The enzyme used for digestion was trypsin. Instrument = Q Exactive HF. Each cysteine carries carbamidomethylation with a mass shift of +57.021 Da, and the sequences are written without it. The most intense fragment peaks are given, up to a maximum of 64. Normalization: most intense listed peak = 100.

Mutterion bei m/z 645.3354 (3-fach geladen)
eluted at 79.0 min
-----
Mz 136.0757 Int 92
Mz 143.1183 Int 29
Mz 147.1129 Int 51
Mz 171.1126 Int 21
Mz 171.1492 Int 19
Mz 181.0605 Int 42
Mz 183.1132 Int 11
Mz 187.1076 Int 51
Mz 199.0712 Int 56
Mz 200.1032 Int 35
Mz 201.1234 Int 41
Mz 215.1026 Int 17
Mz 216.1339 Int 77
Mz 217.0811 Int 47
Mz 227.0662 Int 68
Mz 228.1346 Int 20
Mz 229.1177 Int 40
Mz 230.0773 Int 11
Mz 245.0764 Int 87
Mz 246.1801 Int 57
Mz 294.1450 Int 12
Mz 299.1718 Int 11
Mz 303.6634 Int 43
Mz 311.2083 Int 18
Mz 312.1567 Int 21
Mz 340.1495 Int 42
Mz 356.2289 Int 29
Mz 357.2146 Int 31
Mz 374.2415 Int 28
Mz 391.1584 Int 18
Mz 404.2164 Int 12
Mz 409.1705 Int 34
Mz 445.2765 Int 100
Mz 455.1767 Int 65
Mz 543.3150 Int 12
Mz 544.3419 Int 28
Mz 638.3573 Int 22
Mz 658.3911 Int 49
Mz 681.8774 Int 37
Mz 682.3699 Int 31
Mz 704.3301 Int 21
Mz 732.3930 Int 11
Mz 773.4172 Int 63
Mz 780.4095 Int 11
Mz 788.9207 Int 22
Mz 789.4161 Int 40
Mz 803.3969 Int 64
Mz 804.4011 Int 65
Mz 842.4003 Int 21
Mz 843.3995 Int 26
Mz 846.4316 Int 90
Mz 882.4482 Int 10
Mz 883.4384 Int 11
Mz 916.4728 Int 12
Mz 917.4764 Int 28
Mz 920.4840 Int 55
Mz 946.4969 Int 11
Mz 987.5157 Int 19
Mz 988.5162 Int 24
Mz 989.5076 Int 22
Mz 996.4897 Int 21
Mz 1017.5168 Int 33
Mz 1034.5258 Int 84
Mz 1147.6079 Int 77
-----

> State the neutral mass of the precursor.
Neutral mass: 1932.984 Da; formula: (m/z − 1.00728) × 3.

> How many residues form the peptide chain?
It has 17 residues.

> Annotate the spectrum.
147.11	y1 +K
246.18	y2 +V
374.24	y3 +Q
445.28	y4 +A
544.34	y5 +V
658.39	y6 +N
773.42	y7 +D
920.48	y8 +F
1034.53	y9 +N
1147.61	y10 +L
638.36	y11(2+) +K
681.88	y12(2+) +S
788.92	y14(2+) +DV
245.08	b2 +ED
356.23	y3-H2O
357.21	y3-NH3
780.41	y14-NH3(2+)
227.07	b2-H2O
340.15	b3-H2O
455.18	b4-H2O
882.45	b8-H2O
883.44	b8-NH3
996.49	b9-H2O
217.08	a2
143.12	internal VA-CO
171.11	internal VA
187.11	internal VS
200.10	internal AQ
201.12	internal DL-CO
215.10	internal DV
216.13	internal SK
228.13	internal LN
229.12	internal DL
230.08	internal DN
299.17	internal VAQ

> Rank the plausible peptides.
EDLDVSKLNFDNVAQVK [confident, 99%]
Probable co-eluting peptide: DFKPDTVIAVGGGSALDAAK, 3+, precursor 644.68. Ions: y4 404.22, b6 704.33, y8 732.39, y9 789.42, b7 803.40, y10 846.43, b8 916.47, b9 987.52